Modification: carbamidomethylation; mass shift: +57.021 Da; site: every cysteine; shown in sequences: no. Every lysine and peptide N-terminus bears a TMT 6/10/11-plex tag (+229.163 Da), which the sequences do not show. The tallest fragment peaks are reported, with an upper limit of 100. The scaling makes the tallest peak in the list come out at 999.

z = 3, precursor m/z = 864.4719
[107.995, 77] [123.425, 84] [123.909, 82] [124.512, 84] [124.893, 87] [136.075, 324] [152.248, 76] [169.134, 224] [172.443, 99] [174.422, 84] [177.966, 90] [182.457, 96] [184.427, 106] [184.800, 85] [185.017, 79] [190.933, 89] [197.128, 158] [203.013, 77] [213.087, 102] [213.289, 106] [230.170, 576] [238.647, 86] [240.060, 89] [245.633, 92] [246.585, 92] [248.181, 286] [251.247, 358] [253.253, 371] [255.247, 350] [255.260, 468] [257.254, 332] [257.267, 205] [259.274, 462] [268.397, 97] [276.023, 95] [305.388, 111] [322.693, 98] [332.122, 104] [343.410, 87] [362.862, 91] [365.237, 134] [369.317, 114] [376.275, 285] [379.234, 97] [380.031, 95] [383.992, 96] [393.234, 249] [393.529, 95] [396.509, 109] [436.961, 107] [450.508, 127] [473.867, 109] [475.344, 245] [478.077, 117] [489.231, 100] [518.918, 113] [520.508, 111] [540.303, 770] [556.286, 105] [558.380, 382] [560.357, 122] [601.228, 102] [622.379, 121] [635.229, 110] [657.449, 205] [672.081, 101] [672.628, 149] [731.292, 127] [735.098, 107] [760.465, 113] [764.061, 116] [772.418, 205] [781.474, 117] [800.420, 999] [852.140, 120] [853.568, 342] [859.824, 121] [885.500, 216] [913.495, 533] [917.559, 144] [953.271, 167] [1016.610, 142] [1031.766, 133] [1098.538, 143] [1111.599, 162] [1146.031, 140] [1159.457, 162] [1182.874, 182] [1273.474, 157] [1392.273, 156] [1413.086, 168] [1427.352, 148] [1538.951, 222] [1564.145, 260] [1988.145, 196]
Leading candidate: YFPYLNQDGYLAPVVM(+15.99)VK (fairly high, 90%)
Elemental formula: C118[13C]8H189N23[15N]2O31S
Monoisotopic mass: 2590.3911 Da
Cleavages seen: 8 of 17
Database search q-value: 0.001
Organism: Mytilus galloprovincialis
Order taken from the database: P3-Y4, N6-A12, P13-V15
Interpreted peaks: 376.275 y1; 475.344 y2; 622.379 y3; 917.559 y6; 393.234 b1; 540.303 b2; 800.420 b4; 913.495 b5; 558.380 y3-CH4SO; 657.449 y4-CH4SO; 853.568 y6-CH4SO; 365.237 a1; 772.418 a4; 136.075 imm(Y); 230.170 cleaved tag

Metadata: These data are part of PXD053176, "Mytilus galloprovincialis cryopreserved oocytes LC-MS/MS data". Sample from Mytilus galloprovincialis. Digest: trypsin. MS/MS acquired on LTQ Orbitrap Elite.